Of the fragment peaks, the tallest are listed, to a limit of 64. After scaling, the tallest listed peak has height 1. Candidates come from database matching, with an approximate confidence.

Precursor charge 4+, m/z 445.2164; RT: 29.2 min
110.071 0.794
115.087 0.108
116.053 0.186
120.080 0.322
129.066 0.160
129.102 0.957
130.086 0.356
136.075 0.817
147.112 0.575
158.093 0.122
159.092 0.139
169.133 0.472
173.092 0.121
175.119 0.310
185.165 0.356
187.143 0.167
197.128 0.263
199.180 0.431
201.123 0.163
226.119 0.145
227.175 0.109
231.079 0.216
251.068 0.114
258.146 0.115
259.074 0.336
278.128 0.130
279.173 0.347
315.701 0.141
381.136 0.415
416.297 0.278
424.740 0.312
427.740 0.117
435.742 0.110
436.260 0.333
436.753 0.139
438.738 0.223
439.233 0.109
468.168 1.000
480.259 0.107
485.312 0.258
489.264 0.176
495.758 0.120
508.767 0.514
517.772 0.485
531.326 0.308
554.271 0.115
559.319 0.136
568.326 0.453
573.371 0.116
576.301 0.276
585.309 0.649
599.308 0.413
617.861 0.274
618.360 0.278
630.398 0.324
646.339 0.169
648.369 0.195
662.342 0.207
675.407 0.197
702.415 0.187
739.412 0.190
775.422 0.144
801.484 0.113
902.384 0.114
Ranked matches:
#1 VSRELPGHTGYLSCCR: 0.99
Formula: C74H120N24O23S2
Calculated mass: 1776.8400 Da
Error: -1.9 ppm
Share of listed intensity explained: 32%
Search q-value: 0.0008
Observed mass: 1776.836 Da
Residues the ladder does not order: V1-G7
Assigned peaks: 175.12 is y1 +R, 278.13 is y2 +C, 381.14 is y3 +C, 468.17 is y4 +S, 902.38 is y8, 739.41 is b7, 438.74 is b8^2 +H, 489.26 is b9^2 +T, 517.77 is b10^2 +G, 599.31 is b11^2 +Y, 158.09 is y1-17, 480.26 is b9-18^2, 508.77 is b10-18^2, 110.07 is imm(H), 136.08 is imm(Y)

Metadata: Species in the dataset: Homo sapiens and Mus musculus. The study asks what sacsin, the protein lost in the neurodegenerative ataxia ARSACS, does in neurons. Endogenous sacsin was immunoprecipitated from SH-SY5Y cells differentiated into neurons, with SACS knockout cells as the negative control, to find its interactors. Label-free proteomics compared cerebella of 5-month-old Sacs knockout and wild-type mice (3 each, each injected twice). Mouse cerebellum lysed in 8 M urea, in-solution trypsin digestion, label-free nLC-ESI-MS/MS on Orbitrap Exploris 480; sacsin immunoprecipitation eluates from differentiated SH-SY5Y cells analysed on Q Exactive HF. Sample details: strain: C57BL/6; material: cerebellum; genotype: wild type; extract: whole tissue lysate (8 M urea); method: Orbitrap Exploris 480. Proteins were cut into peptides with trypsin. Fragmentation by HCD.